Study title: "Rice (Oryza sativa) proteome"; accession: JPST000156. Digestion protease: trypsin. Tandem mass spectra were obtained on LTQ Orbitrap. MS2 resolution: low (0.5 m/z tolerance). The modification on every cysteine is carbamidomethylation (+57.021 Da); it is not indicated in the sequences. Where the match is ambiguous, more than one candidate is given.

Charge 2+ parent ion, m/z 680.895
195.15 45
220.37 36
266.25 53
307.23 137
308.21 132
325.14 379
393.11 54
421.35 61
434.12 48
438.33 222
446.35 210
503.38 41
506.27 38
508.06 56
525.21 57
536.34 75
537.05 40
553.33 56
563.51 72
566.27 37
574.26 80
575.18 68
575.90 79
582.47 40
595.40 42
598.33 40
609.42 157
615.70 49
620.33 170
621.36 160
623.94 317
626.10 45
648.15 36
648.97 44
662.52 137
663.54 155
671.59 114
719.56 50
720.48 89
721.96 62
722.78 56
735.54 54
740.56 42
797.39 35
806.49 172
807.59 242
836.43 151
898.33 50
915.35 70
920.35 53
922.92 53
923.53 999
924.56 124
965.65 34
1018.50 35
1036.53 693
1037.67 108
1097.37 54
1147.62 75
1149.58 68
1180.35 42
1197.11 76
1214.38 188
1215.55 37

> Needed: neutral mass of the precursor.
By the relation M = (m/z − 1.00728) × 2, M is 1359.775 Da.

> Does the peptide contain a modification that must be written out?
No.

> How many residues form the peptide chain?
Number of residues: 12.

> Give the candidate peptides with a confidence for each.
NPLISNLYSLVK, probability 99%

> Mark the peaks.
y8 (923.53), y9 (1036.53), b3 (325.14), y11++ (623.94), b4 (438.33), y4 (446.35), y5 (609.42), y7 (836.43), b3-H2O (307.23), y8 isotope (924.56), y9 isotope (1037.67), b8 (915.35), y10 (1149.58), b4-NH3 (421.35), b5 (525.21), b8-NH3 (898.33), b2-NH3 (195.15), y9-H2O (1018.50)

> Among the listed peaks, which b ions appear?
b3, b4, b5 and b8.

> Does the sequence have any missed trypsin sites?
It has none.

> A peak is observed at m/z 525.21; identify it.
Peak m/z 525.21 -> b5: the first 5 residues (NPLIS), charge 1+.